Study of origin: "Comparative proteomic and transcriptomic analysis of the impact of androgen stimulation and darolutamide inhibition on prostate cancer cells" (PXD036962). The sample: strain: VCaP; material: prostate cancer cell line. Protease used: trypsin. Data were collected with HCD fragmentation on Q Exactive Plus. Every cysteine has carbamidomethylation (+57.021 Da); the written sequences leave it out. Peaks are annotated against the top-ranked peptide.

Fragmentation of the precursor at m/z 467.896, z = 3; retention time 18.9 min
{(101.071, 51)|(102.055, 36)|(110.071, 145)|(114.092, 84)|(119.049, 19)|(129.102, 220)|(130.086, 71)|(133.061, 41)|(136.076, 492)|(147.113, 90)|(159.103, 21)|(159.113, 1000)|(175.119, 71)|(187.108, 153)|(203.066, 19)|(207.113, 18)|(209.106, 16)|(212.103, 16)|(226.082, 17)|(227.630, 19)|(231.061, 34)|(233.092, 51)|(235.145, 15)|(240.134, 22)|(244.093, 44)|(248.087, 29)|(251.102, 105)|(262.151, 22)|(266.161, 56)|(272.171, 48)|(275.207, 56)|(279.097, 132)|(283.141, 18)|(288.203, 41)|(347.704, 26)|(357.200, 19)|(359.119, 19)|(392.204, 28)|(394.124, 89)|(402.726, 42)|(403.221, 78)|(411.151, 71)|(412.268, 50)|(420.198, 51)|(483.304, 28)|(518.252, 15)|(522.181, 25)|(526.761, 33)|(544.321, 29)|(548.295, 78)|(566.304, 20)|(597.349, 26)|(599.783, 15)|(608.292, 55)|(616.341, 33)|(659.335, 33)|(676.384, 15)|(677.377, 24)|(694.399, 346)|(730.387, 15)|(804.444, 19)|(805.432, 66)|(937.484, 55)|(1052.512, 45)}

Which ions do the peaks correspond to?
{"147.113": "y1 +K", "275.207": "y2 +K", "412.268": "y3 +H", "483.304": "y4 +A", "597.349": "y5 +N", "694.399": "y6 +P", "347.704": "y6^2+", "937.484": "y8 +DQ", "1052.512": "y9 +D", "526.761": "y9^2+", "608.292": "y10^2+ +Y", "187.108": "b2 +SV", "129.102": "y1-18", "130.086": "y1-17", "677.377": "y6-17", "805.432": "y7-17", "403.221": "y7-17^2+", "518.252": "y9-17^2+", "599.783": "y10-17^2+", "159.113": "a2", "203.066": "internal DD-28", "212.103": "internal PN", "231.061": "internal DD", "244.093": "internal DQ", "251.102": "internal YD-28", "266.161": "internal HK", "279.097": "internal YD", "283.141": "internal PNA", "359.119": "internal DDQ", "394.124": "internal YDD", "420.198": "internal PNAH", "522.181": "internal YDDQ", "548.295": "internal PNAHK", "101.071": "imm Q", "110.071": "imm H", "136.076": "imm Y"}

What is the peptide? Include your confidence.
* SVYDDQPNAHKK, firm, 99%

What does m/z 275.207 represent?
Ion y2 is the peak at m/z 275.207: the last 2 residues (KK), charge 1+.

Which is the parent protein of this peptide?
Exocyst complex component 6 (EXOC6, Q8TAG9), residues 35 to 46.